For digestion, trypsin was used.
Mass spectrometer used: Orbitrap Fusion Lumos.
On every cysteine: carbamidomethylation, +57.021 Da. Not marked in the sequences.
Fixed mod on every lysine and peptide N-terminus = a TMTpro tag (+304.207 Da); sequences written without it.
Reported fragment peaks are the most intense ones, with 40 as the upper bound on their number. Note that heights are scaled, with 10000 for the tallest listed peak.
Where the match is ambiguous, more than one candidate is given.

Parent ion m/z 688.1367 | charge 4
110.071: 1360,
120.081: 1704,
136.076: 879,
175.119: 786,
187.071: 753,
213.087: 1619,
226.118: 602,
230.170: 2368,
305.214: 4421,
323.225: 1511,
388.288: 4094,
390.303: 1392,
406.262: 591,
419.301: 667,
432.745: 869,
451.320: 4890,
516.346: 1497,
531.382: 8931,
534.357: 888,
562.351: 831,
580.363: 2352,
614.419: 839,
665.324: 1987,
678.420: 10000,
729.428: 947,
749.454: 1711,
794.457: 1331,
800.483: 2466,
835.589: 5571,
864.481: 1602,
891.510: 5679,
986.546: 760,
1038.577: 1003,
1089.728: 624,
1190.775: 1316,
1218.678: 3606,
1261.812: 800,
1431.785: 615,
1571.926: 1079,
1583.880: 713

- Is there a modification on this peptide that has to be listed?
  Yes, as follows: oxidation on M3.

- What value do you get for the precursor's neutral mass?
  It is 2748.518 Da, since (m/z − 1.00728) × 4 gives that value.

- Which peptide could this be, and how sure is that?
  ILM(ox)ADADGATKFPDVEK
Match confidence: 99%

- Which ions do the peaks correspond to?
  y1 +K: 451.32
y2 +E: 580.36
y4 +DV: 794.46
y5 +P: 891.51
y6 +F: 1038.58
y8 +TK: 1571.93
b2 +IL: 531.38
b3 +M(ox): 678.42
b4 +A: 749.45
b5 +D: 864.48
y2-H2O: 562.35
b3-CH4SO: 614.42
b5-CH4SO: 800.48
b7-CH4SO: 986.55
a1: 390.30
int AD: 187.07
int PD: 213.09
int TK-H2O: 516.35
int TK: 534.36
imm. F: 120.08
intact tag: 305.21

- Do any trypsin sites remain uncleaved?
  1 in total, after K11.

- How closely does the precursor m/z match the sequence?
  The theoretical value, m/z 688.1370, yields a relative error of -0.5 ppm.

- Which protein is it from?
  Dolichyl-phosphate beta-glucosyltransferase (Alg5, Q9DB25), residues 159 to 175.